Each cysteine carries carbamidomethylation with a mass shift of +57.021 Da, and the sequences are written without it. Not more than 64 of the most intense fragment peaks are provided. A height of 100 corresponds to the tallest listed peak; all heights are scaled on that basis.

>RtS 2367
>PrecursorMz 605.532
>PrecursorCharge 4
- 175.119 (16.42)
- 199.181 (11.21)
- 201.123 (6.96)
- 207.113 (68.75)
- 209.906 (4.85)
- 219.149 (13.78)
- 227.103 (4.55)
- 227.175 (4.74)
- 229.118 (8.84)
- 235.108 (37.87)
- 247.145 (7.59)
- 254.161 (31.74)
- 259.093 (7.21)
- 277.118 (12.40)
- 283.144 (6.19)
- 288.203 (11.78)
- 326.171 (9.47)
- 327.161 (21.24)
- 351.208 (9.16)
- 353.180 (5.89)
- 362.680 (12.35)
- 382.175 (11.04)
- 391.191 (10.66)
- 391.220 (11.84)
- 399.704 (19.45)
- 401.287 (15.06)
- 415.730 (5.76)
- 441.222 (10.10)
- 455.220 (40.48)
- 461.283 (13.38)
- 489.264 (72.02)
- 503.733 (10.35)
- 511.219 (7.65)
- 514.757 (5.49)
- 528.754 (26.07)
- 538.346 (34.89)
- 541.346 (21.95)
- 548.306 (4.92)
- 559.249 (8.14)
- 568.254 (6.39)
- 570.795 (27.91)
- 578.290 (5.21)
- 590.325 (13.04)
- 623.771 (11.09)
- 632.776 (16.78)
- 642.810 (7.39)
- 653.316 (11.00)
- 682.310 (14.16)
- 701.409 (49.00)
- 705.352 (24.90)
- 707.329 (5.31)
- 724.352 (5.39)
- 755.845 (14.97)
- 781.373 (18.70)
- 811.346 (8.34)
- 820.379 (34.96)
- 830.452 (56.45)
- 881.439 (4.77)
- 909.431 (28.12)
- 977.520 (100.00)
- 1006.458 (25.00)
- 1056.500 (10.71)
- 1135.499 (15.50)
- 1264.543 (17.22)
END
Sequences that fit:
1) RPHFDAGQFVEEWDDESARK - 99%
Elemental formula: C106H151N31O35; Calculated monoisotopic mass: 2418.0989 Da; Bond coverage: 14 of 19; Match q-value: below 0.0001; Source protein: Uptake hydrogenase small subunit (hoxK, P31892); Protein positions: 236-255; Taxon: Cupriavidus necator; Precursor neutral mass: 2418.099 Da
Fragment assignments: b8++ = 455.220 | y7+ = 820.379 | b2+ = 254.161 | b8+ = 909.431 | b9++ = 528.754 | y8+ = 1006.458 | y6+ = 705.352 | b5++ = 327.161 | b7+ = 781.373 | y10+ = 1264.543 | y10++ = 632.776 | y9+ = 1135.499 | y12++ = 755.845 | y11++ = 682.310 | int. FV-CO = 219.149 | y4+ = 461.283 | y5+ = 590.325 | b6++ = 362.680 | b3+ = 391.220 | y10-H2O++ = 623.771 | b5+ = 653.316 | b9+ = 1056.500 | b7++ = 391.191 | y8++ = 503.733 | int. VE = 229.118 | y9-H2O++ = 559.249 | int. FV = 247.145 | b11++ = 642.810 | int. EE = 259.093 | int. VE-CO = 201.123 | y9++ = 568.254 | y6++ = 353.180 | b6+ = 724.352 | b12++ = 707.329 | b10++ = 578.290 | a8+ = 881.439
Probably mixed in: AYFEYHLLR [z=2] - y1+ = 175.119 | b2+ = 235.108 | y2+ = 288.203 | b3+ = 382.175 | y3+ = 401.287 | b4+ = 511.219 | y4+ = 538.346 | y5+ = 701.409 | y6+ = 830.452 | y7+ = 977.520

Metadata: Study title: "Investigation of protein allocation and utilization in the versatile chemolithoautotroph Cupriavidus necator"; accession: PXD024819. Sample source (organism): Cupriavidus necator H16. Conditions of this sample: strain: H16 (DSM 428); genome: GCA_000009285.2; material: whole cells; setting: chemostat steady state; medium: minimal medium, ammonium limitation (fructose carbon source); dilution rate: 0.20 per hour. Peptides were produced with trypsin as the protease. The fragmentation method was HCD, and the measurements were made on Q Exactive HF.